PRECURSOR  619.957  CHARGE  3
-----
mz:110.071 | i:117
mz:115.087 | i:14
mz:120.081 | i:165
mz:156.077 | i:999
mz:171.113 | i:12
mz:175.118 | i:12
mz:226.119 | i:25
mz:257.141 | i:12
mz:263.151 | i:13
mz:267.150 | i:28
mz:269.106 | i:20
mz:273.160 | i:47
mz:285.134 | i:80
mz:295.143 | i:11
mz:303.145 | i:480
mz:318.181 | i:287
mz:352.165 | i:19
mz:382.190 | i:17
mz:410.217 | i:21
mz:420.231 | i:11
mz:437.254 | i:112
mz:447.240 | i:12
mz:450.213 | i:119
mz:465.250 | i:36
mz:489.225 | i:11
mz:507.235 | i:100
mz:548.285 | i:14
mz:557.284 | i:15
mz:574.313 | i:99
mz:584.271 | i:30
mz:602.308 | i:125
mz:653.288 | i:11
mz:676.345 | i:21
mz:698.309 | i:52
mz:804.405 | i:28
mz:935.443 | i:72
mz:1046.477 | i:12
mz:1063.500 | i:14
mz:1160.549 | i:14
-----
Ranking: {"HMIMANPQMQQLMER": "90%"}
PTMs: none
Elemental formula: C76H128N24O22S4
Cleavages seen: 10 of 14
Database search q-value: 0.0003
Measured neutral mass: 1856.849 Da
Order taken from the database: H1-M2, M4-A5, L12-E14
Labelled peaks:
110.071	immonium H
175.118	y1
269.106	b2
382.190	b3
548.285	y4
584.271	b5
676.345	y5
698.309	b6
804.405	y6
935.443	y7
1046.477	y8-17
1063.500	y8
1160.549	y9

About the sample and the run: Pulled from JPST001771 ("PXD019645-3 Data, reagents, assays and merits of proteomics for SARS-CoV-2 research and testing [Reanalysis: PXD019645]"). Sample conditions: material: cells. Protease used: trypsin. What were the spectra measured on? Orbitrap Fusion Lumos.